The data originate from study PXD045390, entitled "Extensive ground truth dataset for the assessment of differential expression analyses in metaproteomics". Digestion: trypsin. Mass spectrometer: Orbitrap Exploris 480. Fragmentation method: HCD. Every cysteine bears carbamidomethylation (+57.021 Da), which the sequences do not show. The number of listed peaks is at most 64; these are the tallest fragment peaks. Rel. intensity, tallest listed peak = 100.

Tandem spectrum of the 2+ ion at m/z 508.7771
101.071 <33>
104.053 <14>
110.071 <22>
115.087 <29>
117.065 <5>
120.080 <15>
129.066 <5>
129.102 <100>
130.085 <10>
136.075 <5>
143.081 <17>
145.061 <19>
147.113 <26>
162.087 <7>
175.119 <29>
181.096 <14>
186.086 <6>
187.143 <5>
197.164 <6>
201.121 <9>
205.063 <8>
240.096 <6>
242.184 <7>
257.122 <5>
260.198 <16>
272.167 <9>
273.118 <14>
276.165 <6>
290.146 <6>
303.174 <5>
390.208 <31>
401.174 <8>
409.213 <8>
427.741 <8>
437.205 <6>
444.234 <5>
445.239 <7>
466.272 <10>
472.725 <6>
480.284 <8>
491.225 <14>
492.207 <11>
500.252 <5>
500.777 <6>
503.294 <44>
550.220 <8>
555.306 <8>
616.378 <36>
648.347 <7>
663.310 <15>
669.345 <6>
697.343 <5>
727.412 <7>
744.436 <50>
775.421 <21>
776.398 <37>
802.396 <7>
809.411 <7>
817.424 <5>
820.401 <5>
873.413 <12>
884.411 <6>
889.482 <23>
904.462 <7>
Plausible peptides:
* SGQQLLNTR | 0.99
PTMs: none; Formula: C41H73N15O15; Monoisotopic mass: 1015.5411 Da; Bond coverage: 7 of 8; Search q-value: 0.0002
Matched peaks: 175.119 is y1+; 276.165 is y2+; 390.208 is y3+; 503.294 is y4+; 616.378 is y5+; 744.436 is y6+; 145.061 is b2+; 273.118 is b3+; 401.174 is b4+; 727.412 is y6-NH3+; 427.741 is y7-H2O++; 117.065 is a2+; 101.071 is imm Q